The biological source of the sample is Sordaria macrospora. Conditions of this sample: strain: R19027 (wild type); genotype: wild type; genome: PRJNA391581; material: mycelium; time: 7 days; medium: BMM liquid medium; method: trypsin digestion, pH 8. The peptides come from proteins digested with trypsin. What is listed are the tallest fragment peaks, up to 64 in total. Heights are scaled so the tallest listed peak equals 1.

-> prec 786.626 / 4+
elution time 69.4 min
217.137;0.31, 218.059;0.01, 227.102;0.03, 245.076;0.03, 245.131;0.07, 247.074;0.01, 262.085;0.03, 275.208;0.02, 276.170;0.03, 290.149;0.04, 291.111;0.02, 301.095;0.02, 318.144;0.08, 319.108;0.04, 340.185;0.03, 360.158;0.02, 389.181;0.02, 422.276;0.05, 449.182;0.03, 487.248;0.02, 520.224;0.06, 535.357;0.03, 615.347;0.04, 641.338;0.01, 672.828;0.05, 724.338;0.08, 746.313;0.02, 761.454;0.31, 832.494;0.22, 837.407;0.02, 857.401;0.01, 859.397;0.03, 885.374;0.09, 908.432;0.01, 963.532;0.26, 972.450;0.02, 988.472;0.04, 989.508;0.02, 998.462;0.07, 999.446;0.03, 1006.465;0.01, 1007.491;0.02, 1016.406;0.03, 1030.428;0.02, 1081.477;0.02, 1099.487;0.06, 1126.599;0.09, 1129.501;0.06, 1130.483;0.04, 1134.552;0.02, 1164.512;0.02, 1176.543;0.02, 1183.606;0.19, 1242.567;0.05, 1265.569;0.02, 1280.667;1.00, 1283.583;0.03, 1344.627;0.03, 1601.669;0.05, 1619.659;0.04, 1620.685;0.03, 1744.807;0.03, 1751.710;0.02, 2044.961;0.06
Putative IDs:
1. IMDEEQFHVLTTTC[+57.0215]GTPGYMAPEIFKK	99%
Theoretical neutral mass: 3142.4814 Da
Share of listed intensity explained: 73%
Backbone bonds with an ion: 14 of 26
Source protein: Protein kinase domain-containing protein (SMACR_08748, A0A8S9A1P5)
Location: 166-192
Species: Sordaria macrospora
Measured neutral mass: 3142.475 Da
Residues whose order the peaks leave open: I1-M2, E4-H8, T11-T16, P22-E23
Matched peaks:
a2+	217.137
internal C[+57.0215]G	218.059
internal PE	227.102
internal DE	245.076
b2+	245.131
internal MD	247.074
internal TC[+57.0215]	262.085
y2+	275.208
internal FK	276.170
internal TC[+57.0215]G-H2O	301.095
internal PGY	318.144
internal TC[+57.0215]G	319.108
internal PEI	340.185
b3+	360.158
y3+	422.276
internal PGYM	449.182
internal PGYMA	520.224
y4+	535.357
internal PEIFK	615.347
y6+	761.454
y7+	832.494
y8+	963.532
b8+	1030.428
y9+	1126.599
b9+	1129.501
y10+	1183.606
b10+	1242.567
y11+	1280.667